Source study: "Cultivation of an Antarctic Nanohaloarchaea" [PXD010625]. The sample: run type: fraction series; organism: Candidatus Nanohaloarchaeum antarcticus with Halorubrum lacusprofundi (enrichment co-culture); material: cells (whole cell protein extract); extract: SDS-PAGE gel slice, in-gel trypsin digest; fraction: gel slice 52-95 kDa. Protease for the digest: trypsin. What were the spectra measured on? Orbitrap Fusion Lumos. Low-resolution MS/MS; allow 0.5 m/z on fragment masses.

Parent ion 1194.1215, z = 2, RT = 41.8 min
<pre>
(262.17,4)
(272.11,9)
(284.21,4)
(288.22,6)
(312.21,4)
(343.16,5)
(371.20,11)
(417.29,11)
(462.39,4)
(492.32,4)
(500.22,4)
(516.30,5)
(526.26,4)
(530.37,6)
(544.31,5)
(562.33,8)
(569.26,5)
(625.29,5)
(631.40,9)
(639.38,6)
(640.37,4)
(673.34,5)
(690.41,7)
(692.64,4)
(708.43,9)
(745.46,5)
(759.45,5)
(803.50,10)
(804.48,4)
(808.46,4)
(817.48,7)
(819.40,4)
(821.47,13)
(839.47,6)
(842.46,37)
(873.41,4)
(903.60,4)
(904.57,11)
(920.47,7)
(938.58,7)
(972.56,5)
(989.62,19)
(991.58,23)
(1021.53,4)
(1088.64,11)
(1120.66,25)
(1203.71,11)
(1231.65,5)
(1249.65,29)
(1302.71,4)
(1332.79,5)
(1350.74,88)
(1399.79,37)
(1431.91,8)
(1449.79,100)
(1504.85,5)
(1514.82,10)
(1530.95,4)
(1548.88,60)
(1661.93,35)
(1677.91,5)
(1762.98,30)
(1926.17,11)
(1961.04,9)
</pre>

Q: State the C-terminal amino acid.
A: R = arginine.

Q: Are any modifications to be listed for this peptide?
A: No modification to report.

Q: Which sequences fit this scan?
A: SLFNYTLVVTEESSSVTILER - 99%

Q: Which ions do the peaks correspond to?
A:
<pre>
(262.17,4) unknown
(272.11,9) unknown
(284.21,4) unknown
(288.22,6) unknown
(312.21,4) unknown
(343.16,5) unknown
(371.20,11) unknown
(417.29,11) y3
(462.39,4) b4
(492.32,4) unknown
(500.22,4) unknown
(516.30,5) unknown
(526.26,4) unknown
(530.37,6) y4
(544.31,5) unknown
(562.33,8) unknown
(569.26,5) unknown
(625.29,5) unknown
(631.40,9) y5
(639.38,6) unknown
(640.37,4) unknown
(673.34,5) unknown
(690.41,7) unknown
(692.64,4) unknown
(708.43,9) b6-H2O
(745.46,5) unknown
(759.45,5) unknown
(803.50,10) unknown
(804.48,4) unknown
(808.46,4) unknown
(817.48,7) y7
(819.40,4) unknown
(821.47,13) b7-H2O
(839.47,6) b7
(842.46,37) unknown
(873.41,4) unknown
(903.60,4) unknown
(904.57,11) y8
(920.47,7) b8-H2O
(938.58,7) b8
(972.56,5) unknown
(989.62,19) unknown
(991.58,23) y9
(1021.53,4) unknown
(1088.64,11) unknown
(1120.66,25) y10
(1203.71,11) unknown
(1231.65,5) y11-H2O
(1249.65,29) y11
(1302.71,4) unknown
(1332.79,5) y12-H2O
(1350.74,88) y12
(1399.79,37) unknown
(1431.91,8) y13-H2O
(1449.79,100) y13
(1504.85,5) unknown
(1514.82,10) unknown
(1530.95,4) y14-H2O
(1548.88,60) y14
(1661.93,35) y15
(1677.91,5) unknown
(1762.98,30) y16
(1926.17,11) y17
(1961.04,9) unknown
</pre>

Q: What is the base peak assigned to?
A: m/z 1449.79 = y13; the last 13 residues (VTEESSSVTILER), charge 1+.

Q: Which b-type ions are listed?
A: b4, b7 and b8.

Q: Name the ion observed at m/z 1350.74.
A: At m/z 1350.74 the ion is y12, which denotes the last 12 residues (TEESSSVTILER), charge 1+.

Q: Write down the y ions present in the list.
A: y3, y4, y5, y7, y8, y9, y10, y11, y12, y13, y14, y15, y16 and y17.